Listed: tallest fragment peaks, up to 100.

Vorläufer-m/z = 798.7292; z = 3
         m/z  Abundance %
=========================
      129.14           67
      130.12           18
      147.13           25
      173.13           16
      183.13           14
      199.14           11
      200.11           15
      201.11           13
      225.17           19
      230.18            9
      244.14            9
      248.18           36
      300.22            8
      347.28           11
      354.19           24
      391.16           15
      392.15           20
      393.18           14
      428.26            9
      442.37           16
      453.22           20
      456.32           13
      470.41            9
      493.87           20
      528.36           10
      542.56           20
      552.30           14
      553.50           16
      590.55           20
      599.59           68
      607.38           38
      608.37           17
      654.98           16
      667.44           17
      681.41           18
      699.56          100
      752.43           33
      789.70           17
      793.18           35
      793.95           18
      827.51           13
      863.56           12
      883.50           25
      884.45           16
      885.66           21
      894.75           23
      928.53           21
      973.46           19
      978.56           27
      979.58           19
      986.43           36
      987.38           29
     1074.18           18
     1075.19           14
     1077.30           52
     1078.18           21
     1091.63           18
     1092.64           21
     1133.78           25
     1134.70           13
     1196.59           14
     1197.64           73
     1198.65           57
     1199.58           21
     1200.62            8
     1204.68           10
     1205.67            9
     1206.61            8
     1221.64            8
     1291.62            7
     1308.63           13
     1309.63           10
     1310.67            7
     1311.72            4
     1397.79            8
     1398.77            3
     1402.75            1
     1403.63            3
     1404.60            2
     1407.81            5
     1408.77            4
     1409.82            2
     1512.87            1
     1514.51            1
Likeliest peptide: KLGEMWNNLSDNEKQPYVTK
Posterior probability: 0.99
Other possibilities: none
PTMs: none
Precursor mass error: -1.2 ppm
Explained intensity: 37%
Protein match: High mobility group protein B3 (Hmgb3, O54879)
Protein's organism: Mus musculus
Observed mass: 2393.166 Da
Residues the ladder does not order: M5-N8, D11-N12, K14-Q15, P16-Y17
Explained peaks: 147.13 y_1 | 248.18 y_2 | 347.28 y_3 | 607.38 y_5 | 863.56 y_7 | 1221.64 y_10 | 1308.63 y_11 | 654.98 y_11++ | 699.56 y_17+++ | 1077.30 y_18++ | 1133.78 y_19++ | 428.26 b_4 | 973.46 b_8 | 1402.75 b_12 | 894.75 b_15++ | 1074.18 b_18++ | 129.14 y_1-H2O | 230.18 y_2-H2O | 1291.62 y_11-NH3 | 1403.63 y_12-H2O | 225.17 b_2-NH3 | 885.66 b_15-H2O++ | 793.18 precursor-H2O+++ | 608.37 y_5 isotope | 1309.63 y_11 isotope | 1404.60 y_12-H2O isotope

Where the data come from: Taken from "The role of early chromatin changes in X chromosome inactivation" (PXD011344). Derived from Mus musculus. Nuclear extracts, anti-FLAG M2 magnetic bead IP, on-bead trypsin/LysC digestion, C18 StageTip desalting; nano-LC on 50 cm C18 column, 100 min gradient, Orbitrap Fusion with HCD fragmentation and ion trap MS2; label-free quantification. Recorded for this sample: strain: TX1072 female embryonic stem cell line or derived clone; material: embryonic stem cell nuclear extract; extract: anti-FLAG immunoprecipitation, on-bead digest. enzyme=trypsin. Note that the data were acquired on Orbitrap Fusion with HCD fragmentation. MS2 resolution: low (0.5 m/z tolerance).